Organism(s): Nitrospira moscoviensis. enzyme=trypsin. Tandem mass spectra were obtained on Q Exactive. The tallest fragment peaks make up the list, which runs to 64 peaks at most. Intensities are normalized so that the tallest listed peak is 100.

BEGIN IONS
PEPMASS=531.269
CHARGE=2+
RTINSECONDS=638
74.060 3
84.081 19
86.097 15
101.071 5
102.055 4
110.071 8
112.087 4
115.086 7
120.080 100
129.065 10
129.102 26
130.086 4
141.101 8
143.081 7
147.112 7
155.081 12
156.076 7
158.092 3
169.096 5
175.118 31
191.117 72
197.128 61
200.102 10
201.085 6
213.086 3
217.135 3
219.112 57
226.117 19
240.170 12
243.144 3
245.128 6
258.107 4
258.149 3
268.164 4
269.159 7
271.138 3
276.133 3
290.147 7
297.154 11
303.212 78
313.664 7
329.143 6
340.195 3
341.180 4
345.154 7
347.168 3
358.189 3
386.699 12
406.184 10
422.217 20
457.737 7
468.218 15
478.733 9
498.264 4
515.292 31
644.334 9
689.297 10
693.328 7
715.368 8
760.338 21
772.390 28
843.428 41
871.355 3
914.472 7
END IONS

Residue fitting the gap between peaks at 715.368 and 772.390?
Taking the difference yields 57.022, in agreement with glycine (G), residue mass 57.021.

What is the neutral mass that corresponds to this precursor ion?
Neutral mass: 1060.523 Da; formula: (m/z − 1.00728) × 2.

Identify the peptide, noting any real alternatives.
FAAGAEPDKR
How sure: 99%

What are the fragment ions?
ion	m/z
imm(K-NH3)	84.08
internal AG-CO	101.07
imm(E)	102.06
imm(R-NH3)	112.09
internal AA-CO	115.09
imm(F)	120.08
internal AG	129.07
internal AA	143.08
y1-NH3	158.09
y1	175.12
a2	191.12
internal AAG	200.10
internal AE	201.09
internal PD	213.09
b2	219.11
internal GAE	258.11
internal AAGA	271.14
b3	290.15
y2	303.21
y5-H2O++	313.66
internal AGAE	329.14
internal PDK	341.18
b4	347.17
y6++	358.19
y7++	386.70
y8++	422.22
y9++	457.74
y4-NH3	498.26
y4	515.29
y5	644.33
y6	715.37
y7	772.39
y8	843.43
y9	914.47

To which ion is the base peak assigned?
The ion at m/z 120.080 is imm(F), corresponding to the immonium ion of phenylalanine.